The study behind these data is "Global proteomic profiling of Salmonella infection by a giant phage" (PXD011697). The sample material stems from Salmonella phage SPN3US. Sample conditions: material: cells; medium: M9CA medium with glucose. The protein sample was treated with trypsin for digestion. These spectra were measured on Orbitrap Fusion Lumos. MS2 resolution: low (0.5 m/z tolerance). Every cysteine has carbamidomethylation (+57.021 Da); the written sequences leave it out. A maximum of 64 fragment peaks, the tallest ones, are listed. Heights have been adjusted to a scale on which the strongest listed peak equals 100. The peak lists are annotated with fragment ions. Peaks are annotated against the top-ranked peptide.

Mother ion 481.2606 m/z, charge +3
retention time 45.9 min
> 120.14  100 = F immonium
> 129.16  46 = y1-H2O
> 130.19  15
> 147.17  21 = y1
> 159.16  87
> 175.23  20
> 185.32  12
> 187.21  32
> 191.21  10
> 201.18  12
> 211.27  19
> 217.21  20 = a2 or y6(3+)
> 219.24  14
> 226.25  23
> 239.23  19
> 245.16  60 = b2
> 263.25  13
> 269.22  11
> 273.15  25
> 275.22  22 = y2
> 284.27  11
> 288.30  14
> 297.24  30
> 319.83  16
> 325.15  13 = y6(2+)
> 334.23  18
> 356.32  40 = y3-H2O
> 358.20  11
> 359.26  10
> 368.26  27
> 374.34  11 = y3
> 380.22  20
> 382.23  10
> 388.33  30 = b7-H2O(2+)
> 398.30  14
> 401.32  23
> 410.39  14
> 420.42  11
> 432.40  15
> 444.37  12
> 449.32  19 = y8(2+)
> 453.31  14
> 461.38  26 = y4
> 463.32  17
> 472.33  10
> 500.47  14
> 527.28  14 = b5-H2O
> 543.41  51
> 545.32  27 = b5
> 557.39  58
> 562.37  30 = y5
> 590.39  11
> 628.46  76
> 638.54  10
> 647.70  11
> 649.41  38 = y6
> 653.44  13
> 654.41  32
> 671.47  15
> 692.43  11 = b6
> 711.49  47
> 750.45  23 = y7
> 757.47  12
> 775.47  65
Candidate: FPQATFTSTSVKK
Reliability: 0.99
Molecular formula: C66H104N16O20
Bonds covered: 9 of 12
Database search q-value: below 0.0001
Neutral mass: 1440.760 Da
Residues the ladder does not order: F1-P2, Q3-T5